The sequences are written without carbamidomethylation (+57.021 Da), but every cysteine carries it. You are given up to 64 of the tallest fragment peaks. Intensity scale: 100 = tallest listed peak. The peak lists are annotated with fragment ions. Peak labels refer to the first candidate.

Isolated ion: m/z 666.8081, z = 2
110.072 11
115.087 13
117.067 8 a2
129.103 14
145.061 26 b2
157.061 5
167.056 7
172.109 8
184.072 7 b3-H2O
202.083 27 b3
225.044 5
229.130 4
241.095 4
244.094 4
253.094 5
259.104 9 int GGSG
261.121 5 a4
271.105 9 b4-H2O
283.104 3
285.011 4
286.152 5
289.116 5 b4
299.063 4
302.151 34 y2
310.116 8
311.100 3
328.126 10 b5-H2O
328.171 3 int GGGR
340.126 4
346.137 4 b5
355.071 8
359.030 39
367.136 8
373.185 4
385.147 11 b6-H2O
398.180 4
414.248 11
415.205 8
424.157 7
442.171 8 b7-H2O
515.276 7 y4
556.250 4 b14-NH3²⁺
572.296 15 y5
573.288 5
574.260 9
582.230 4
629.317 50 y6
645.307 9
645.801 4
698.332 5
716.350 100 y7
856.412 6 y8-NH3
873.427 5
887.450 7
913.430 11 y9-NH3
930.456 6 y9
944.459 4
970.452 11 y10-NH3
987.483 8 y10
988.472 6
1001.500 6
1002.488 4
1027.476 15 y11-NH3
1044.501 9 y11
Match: SGGSGGGR[Deamidated]SGGGRPW
Confidence: 90%
Modified residues: citrullination on R8
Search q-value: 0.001
Source protein: RNA binding protein (rdb1, Q1PYP7)
Species: Kuenenia stuttgartiensis
Precursor neutral mass: 1331.602 Da

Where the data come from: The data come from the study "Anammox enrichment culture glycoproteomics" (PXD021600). Species in the dataset: Candidatus Kuenenia stuttgartensis and Candidatus Brocadia sapporoensis. The protease used was trypsin. Spectra were acquired by HCD fragmentation; the instrument was Q Exactive.